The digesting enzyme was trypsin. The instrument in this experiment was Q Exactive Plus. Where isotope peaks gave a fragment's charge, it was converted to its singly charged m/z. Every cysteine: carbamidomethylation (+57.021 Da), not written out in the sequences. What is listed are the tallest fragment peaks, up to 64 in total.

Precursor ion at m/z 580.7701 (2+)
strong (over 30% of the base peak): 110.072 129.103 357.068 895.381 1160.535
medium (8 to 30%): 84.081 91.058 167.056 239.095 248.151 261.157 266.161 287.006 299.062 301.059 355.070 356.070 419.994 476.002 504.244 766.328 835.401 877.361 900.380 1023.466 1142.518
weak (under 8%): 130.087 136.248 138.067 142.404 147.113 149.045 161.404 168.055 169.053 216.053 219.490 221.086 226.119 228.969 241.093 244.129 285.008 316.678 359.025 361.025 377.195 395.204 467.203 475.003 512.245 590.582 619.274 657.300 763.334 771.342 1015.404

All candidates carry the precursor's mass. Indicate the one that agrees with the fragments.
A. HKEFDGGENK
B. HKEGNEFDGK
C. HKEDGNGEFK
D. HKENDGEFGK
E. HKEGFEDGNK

Best fit: A
How many b and y ions match? 13 for A, 7 for B, 7 for C, 7 for D and 9 for E.

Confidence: very strong, 99%
Peak identities: 84.08: imm K-17 | 110.07: imm H | 129.10: y1-18 | 130.09: y1-17 | 147.11: y1 | 244.13: y2-17 | 248.15: b2-18 | 261.16: y2 | 266.16: b2 | 377.20: b3-18 | 395.20: b3 | 504.24: y5 | 512.25: y9(2+) | 619.27: y6 | 657.30: b5 | 766.33: y7 | 771.34: b7 | 877.36: y8-18 | 895.38: y8 | 900.38: b8 | 1023.47: y9 | 1160.54: precursor